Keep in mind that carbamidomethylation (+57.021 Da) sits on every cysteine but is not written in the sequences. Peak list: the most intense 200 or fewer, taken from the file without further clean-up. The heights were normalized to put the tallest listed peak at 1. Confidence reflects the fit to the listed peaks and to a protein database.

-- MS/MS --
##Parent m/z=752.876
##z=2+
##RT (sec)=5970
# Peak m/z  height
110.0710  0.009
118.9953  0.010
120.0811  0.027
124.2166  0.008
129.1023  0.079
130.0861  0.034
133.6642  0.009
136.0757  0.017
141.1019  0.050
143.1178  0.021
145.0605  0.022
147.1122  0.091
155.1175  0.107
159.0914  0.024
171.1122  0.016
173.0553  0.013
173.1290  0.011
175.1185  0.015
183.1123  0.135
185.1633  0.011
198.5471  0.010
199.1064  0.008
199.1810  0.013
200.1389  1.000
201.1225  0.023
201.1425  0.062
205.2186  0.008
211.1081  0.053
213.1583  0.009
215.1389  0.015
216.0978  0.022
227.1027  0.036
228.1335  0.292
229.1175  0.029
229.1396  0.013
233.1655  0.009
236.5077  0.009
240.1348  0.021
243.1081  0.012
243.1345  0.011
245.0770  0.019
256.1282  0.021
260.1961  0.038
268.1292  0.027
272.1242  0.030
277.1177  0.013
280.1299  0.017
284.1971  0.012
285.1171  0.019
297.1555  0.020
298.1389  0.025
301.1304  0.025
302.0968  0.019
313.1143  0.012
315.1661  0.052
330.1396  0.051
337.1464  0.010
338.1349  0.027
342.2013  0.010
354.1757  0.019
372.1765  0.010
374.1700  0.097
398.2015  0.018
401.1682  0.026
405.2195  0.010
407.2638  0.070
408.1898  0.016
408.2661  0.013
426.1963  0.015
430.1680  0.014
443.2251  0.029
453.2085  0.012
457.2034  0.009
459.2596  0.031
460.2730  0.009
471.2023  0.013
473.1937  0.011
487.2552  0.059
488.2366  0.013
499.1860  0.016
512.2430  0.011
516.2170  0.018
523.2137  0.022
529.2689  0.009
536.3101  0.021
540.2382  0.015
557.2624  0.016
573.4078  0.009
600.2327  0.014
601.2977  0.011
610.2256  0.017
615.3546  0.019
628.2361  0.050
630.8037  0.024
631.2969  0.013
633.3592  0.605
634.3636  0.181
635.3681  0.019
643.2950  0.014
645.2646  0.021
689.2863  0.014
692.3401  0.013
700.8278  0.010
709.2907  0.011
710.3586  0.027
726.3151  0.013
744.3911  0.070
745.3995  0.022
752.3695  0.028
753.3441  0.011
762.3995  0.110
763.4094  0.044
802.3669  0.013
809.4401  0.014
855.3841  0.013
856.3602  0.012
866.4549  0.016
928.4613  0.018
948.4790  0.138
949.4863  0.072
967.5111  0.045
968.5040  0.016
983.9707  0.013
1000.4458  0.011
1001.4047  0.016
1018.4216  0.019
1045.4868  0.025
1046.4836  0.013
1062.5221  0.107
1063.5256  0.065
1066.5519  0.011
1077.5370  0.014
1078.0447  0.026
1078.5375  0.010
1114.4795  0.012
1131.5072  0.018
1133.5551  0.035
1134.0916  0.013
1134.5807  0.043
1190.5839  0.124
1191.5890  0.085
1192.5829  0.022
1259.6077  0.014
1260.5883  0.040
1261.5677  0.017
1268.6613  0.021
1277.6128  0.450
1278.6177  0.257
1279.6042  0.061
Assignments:
147.1122 → y1
260.1961 → y2
407.2638 → y3
536.3101 → y4
633.3592 → y5
762.3995 → y6
948.4790 → y7
1062.5221 → y8
1133.5551 → y9
1190.5839 → y10
1277.6128 → y11
228.1335 → b2
315.1661 → b3
443.2251 → b5
557.2624 → b6
129.1023 → y1-H2O
130.0861 → y1-NH3
744.3911 → y6-H2O
1045.4868 → y8-NH3
1259.6077 → y11-H2O
1260.5883 → y11-NH3
211.1081 → b2-NH3
297.1555 → b3-H2O
298.1389 → b3-NH3
354.1757 → b4-H2O
426.1963 → b5-NH3
540.2382 → b6-NH3
726.3151 → b7-NH3
200.1389 → a2
529.2689 → a6
145.0605 → internal SG
173.1290 → internal IS-CO
183.1123 → internal IS-H2O
199.1064 → internal EP-CO
201.1225 → internal IS
216.0978 → internal SGA
227.1027 → internal EP
243.1081 → internal GAN
277.1177 → internal EF
301.1304 → internal NW
330.1396 → internal SGAN
374.1700 → internal PEF
430.1680 → internal NWE
487.2552 → internal PEFI
120.0811 → immonium F
159.0914 → immonium W
201.1425 → a2 iso1
229.1396 → b2 iso1
408.2661 → y3 iso1
634.3636 → y5 iso1
635.3681 → y5 iso2
745.3995 → y6-H2O iso1
763.4094 → y6 iso1
949.4863 → y7 iso1
1046.4836 → y8-NH3 iso1
1063.5256 → y8 iso1
1191.5890 → y10 iso1
1192.5829 → y10 iso2
1278.6177 → y11 iso1
Best candidate: NISGANWEPEFIK
Estimated confidence: almost certain
Calculated monoisotopic mass: 1503.7358 Da
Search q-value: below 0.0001
Species: Bacillus atrophaeus
Observed mass: 1503.737 Da
Order taken from the database: N1-I2

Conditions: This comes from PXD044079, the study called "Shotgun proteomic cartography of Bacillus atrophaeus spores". Sampled organism(s): Bacillus atrophaeus ATCC 9372. The sample: strain: ATCC 9372; material: spores; extract: SDS-PAGE single band, trypsin digest. The proteins had been digested by trypsin. Tandem mass spectra were obtained on Q Exactive HF.